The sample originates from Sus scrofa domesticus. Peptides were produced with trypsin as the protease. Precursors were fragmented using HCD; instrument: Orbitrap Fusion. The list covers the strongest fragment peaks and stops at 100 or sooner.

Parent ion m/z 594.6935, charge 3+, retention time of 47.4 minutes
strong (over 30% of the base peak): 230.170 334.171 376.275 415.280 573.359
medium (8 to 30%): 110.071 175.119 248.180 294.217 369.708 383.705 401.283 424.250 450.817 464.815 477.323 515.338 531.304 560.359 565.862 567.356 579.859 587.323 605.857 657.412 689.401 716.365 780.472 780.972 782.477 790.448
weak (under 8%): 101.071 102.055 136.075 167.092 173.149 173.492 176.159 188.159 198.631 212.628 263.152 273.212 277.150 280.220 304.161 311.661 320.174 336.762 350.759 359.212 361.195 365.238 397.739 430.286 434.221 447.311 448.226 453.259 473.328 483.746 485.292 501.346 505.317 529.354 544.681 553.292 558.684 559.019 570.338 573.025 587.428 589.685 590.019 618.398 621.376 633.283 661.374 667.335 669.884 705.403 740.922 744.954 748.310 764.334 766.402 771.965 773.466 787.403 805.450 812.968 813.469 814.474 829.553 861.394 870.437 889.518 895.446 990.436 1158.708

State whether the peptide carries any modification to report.
Yes; a TMT 6/10/11-plex tag on the N-terminus, a TMT 6/10/11-plex tag on K1, oxidation on M7 and a TMT 6/10/11-plex tag on K9.

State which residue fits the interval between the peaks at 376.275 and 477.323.
The gap amounts to 101.048; the matching residue is threonine (T) at residue mass 101.048.

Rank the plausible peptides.
1) [TMT6plex]-K[TMT6plex]LEVTEM[Oxidation]TK[TMT6plex] [0.99]

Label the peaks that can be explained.
precursor-CH4SO³⁺ = 573.359, whole tag = 230.170, b3²⁺ = 415.280, y1 = 376.275, y3-CH4SO = 560.359, b6²⁺ = 579.859, b5²⁺ = 515.338, y5-CH4SO = 790.448, y2 = 477.323, b4²⁺ = 464.815, b1²⁺ = 294.217, y4-CH4SO = 689.401, immonium E = 102.055, b3 = 829.553, b2²⁺ = 350.759, y6-CH4SO = 889.518, b1 = 587.428, b6 = 1158.708

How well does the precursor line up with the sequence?
The theoretical value, m/z 594.6932, yields a relative error of +0.5 ppm.

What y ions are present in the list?
y1 and y2.